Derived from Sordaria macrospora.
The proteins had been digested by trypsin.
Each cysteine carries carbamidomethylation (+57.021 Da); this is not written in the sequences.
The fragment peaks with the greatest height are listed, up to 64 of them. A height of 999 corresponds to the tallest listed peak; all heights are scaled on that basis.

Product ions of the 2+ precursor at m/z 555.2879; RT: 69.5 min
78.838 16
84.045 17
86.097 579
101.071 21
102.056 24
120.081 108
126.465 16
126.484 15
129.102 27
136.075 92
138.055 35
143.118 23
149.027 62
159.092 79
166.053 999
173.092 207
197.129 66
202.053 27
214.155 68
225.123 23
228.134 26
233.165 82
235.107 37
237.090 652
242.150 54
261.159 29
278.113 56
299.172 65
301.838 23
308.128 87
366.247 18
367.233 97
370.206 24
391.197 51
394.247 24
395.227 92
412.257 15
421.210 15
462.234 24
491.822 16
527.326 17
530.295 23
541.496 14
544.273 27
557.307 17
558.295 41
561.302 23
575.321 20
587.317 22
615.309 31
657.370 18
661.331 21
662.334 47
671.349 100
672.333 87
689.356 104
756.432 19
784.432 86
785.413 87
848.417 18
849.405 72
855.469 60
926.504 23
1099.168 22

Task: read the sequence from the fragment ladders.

Precursor m/z 555.2879 at 2+ works out to 1108.561 Da neutral mass.

y ladder from the C-terminus, baseline water + proton = 19.018:
y1 166.053: +147.035 = M(+15.99)
y2 237.090: +71.037 = A
y3 308.128: +71.038 = A
y4 421.210: +113.082 = L/I
Delta (MH+ - last y): 688.36 = a gap, left open

b series, read from the N-terminus, beginning at a proton (1.007):
b2 242.150: +241.143 = possibly L/I + Q
b3 299.172: +57.022 = G
b4 412.257: +113.085 = L/I
b5 575.321: +163.064 = Y
b6 689.356: +114.035 = N

What the steps support is <gap 241.143>GLYNLAAM[+15.9949]; they leave the rest open. Mass does not tell L from I, so L stands for either.

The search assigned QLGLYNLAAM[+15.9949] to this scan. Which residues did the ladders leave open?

241.143: QL, 241.143 by calculation
The peptide's calculated mass is 1108.559 Da.

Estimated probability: 0.99
Ions assigned: y1 166.053, y2 237.090, y3 308.128, y4 421.210, b2 242.150, b3 299.172, b4 412.257, b5 575.321, b6 689.356, y1-CH4SO 102.056, y2-CH4SO 173.092, b2-NH3 225.123, b4-H2O 394.247, b4-NH3 395.227, b5-H2O 557.307, b5-NH3 558.295, b6-H2O 671.349, b6-NH3 672.333, b7-H2O 784.432, b7-NH3 785.413, b8-H2O 855.469, b9-H2O 926.504, a1 101.071, a2 214.155, internal NL 228.134, internal YN 278.113, internal NLAA 370.206, internal LYN 391.197, internal YNLA 462.234, imm Q-NH3 84.045, imm L/I 86.097, imm Y 136.075